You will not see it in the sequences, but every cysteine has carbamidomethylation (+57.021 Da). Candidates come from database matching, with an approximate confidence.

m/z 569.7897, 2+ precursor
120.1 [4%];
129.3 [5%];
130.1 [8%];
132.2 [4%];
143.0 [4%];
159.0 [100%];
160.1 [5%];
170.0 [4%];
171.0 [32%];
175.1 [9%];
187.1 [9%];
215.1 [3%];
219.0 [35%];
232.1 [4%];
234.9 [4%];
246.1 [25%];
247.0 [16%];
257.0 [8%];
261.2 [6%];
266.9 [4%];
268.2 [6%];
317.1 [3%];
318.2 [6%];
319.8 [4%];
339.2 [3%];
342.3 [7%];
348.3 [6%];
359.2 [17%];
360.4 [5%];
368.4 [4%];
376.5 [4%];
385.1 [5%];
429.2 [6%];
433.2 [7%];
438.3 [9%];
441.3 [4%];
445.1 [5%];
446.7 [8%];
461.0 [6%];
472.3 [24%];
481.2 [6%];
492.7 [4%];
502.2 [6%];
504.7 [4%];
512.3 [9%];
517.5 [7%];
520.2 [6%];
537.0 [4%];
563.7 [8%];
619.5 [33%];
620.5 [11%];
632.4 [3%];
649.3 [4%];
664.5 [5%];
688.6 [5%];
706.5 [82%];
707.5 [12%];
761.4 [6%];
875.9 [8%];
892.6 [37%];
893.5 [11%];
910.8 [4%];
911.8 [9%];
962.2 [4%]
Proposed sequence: DMWSFLIAR - 0.99
PTMs: none
Chemical formula: C53H79N13O13S
Calculated monoisotopic mass: 1137.5641 Da
Matched intensity: 60%
Order not fixed by the main ion series: none
Assignments:
* 120.1 = imm. F
* 159.0 = imm. W
* 175.1 = y(1)
* 219.0 = a(2)
* 246.1 = y(2)
* 342.3 = y(3)-NH3
* 359.2 = y(3)
* 433.2 = b(3)
* 472.3 = y(4)
* 502.2 = b(4)-H2O
* 512.3 = y(8)++
* 520.2 = b(4)
* 619.5 = y(5)
* 620.5 = y(5) M+1
* 649.3 = b(5)-H2O
* 706.5 = y(6)
* 707.5 = y(6) M+1
* 892.6 = y(7)

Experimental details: Sample species: Methylorubrum extorquens PA1. The sample: strain: PA1; material: bacterial cells. Digestion protease: trypsin. The spectra come from Orbitrap Fusion, and fragmentation was by HCD. Fragment m/z values are accurate only to about 0.5.